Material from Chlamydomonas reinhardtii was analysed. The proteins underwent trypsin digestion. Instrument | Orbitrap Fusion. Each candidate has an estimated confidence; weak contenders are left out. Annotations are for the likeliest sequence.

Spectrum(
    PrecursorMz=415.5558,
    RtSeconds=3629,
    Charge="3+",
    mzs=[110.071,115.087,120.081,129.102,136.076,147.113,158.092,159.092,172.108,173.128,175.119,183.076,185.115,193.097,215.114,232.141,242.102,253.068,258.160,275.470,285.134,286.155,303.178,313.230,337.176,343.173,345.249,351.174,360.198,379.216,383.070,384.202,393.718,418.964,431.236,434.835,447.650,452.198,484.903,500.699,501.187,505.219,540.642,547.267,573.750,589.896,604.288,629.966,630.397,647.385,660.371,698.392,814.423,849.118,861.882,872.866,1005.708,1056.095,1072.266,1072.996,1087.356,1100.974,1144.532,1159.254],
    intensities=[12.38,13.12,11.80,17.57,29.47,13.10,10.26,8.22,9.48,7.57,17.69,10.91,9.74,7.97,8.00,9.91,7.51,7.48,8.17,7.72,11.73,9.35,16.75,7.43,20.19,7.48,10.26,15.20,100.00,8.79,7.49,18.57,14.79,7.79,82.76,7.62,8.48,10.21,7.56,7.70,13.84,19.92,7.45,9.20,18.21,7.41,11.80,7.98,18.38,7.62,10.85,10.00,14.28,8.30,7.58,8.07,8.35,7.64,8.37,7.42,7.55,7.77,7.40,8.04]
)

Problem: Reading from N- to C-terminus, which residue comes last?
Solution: Arginine, symbol R.

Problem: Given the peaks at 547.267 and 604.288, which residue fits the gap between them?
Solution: The gap amounts to 57.021; the matching residue is glycine (G) at residue mass 57.021.

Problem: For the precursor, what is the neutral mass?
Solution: 1243.646 Da, found by subtracting 1.00728 from the m/z and multiplying the difference by 3.

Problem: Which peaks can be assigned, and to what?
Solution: y1+ 175.119 | y2+ 232.141 | y3+ 303.178 | y4+ 360.198 | y5+ 431.236 | y8+ 698.392 | b3+ 384.202 | b4+ 547.267 | b5+ 604.288 | b6++ 351.174 | b7+ 814.423 | y1-NH3+ 158.092 | y2-NH3+ 215.114 | y4-NH3+ 343.173 | internal FH 285.134 | internal FHYG 505.219 | immonium H 110.071 | immonium F 120.081 | immonium Y 136.076

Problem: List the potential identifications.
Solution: VFHYGPLAGAGR
Confidence: 99%

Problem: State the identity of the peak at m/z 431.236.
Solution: That's y5+ at m/z 431.236, in other words the last 5 residues (AGAGR), charge 1+.